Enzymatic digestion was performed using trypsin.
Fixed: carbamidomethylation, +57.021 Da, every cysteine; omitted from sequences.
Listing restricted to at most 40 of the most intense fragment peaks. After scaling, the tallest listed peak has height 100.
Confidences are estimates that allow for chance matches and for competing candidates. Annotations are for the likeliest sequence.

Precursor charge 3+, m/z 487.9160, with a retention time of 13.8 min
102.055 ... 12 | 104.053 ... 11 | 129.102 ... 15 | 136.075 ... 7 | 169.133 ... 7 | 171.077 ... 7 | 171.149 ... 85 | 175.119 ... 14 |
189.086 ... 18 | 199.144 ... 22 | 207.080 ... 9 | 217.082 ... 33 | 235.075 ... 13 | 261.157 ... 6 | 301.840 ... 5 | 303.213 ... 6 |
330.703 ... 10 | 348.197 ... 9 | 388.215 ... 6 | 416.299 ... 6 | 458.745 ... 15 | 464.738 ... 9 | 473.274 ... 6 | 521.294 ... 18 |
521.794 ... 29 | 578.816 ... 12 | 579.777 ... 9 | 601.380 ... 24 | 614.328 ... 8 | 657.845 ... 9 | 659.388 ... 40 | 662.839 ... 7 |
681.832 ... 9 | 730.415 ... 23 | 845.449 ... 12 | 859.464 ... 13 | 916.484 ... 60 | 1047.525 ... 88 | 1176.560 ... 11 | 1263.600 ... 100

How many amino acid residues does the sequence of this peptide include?
The peptide has 13 residues.

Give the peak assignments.
* 303.213 = y2
* 416.299 = y3
* 601.380 = y5
* 730.415 = y6
* 859.464 = y7
* 916.484 = y8
* 458.745 = y8(2+)
* 1047.525 = y9
* 1176.560 = y10
* 1263.600 = y11
* 681.832 = y12(2+)
* 199.144 = b2
* 129.102 = y1-H2O
* 579.777 = y10-H2O(2+)
* 171.149 = a2
* 189.086 = internal SE-CO
* 217.082 = internal SE
* 102.055 = Imm-E
* 104.053 = Imm-M

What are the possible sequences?
  VVSEMGEEGQIRK (99%)

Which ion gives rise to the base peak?
At m/z 1263.600 the ion is y11, which denotes the last 11 residues (SEMGEEGQIRK), charge 1+.

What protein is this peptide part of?
thioredoxin-dependent peroxiredoxin (SMACR_05546, A0A8S8ZXN1), residues 231 to 243.